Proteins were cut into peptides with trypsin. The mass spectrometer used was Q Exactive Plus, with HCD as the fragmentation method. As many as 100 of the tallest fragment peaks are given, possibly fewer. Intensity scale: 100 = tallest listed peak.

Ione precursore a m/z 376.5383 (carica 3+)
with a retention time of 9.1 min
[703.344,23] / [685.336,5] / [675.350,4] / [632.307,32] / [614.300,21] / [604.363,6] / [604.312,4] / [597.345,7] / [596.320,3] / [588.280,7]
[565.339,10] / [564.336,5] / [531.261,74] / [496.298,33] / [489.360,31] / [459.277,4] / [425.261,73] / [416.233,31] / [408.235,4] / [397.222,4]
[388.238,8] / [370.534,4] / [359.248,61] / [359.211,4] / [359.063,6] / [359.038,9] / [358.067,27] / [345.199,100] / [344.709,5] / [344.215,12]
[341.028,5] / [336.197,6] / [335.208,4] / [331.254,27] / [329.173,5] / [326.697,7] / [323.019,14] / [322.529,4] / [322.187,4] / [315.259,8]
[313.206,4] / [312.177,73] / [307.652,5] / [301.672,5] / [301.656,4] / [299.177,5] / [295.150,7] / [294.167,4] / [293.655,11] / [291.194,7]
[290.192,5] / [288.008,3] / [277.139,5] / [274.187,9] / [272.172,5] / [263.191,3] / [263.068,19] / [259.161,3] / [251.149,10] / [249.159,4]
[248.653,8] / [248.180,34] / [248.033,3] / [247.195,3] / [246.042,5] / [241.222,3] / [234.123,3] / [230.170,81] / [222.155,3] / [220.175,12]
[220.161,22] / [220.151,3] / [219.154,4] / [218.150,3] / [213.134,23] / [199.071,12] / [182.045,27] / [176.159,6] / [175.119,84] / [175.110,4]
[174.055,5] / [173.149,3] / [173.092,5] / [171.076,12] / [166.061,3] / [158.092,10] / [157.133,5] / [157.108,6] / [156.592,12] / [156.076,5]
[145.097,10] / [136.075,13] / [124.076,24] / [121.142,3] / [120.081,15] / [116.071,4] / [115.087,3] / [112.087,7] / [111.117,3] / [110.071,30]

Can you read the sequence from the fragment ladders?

Precursor m/z 376.5383 at 3+ works out to 1126.593 Da neutral mass.

Start at 19.018 (water plus a proton) and follow the y series from the C-terminus:
y1 175.119: +156.101 = R
y2 312.177: +137.058 = H
y3 425.261: +113.084 = L/I
y4 496.298: +71.037 = A
y5 597.345: +101.047 = T
Whole peptide (MH+) minus the last y ion: 530.26 = perhaps D + W, after taking off the terminal +229.16 (order unknown)

We read the b series from the N-terminus, starting from a proton (1.007):
b1 345.199: +344.192 = D with the terminal +229.16
b2 416.233: +71.034 = A
b3 531.261: +115.028 = D
b4 632.307: +101.046 = T
b5 703.344: +71.037 = A
From the final b ion to the whole peptide (MH+ minus water): 406.25 = unidentified residues

(+229.16)-DADTALHR is the matched peptide, and its calculated mass is 1126.593 Da. These steps cannot tell L from I.

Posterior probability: 0.99
Peak labels:
- imm H, 110.07
- imm R-NH3, 112.09
- int(TA-CO), 145.10
- y2++, 156.59
- y1-H2O+, 157.11
- y1-NH3+, 158.09
- int(TA), 173.09
- y1+, 175.12
- y3++, 213.13
- tag ion, 230.17
- y4++, 248.65
- int(LH), 251.15
- y2-H2O+, 294.17
- y2-NH3+, 295.15
- y5++, 299.18
- y2+, 312.18
- int(ALH), 322.19
- b1+, 345.20
- precursor-H2O+++, 370.53
- a2+, 388.24
- y3-NH3+, 408.24
- b2+, 416.23
- y3+, 425.26
- y4+, 496.30
- b3+, 531.26
- y5+, 597.35
- a4+, 604.31
- b4-H2O+, 614.30
- b4+, 632.31
- a5+, 675.35
- b5-H2O+, 685.34
- b5+, 703.34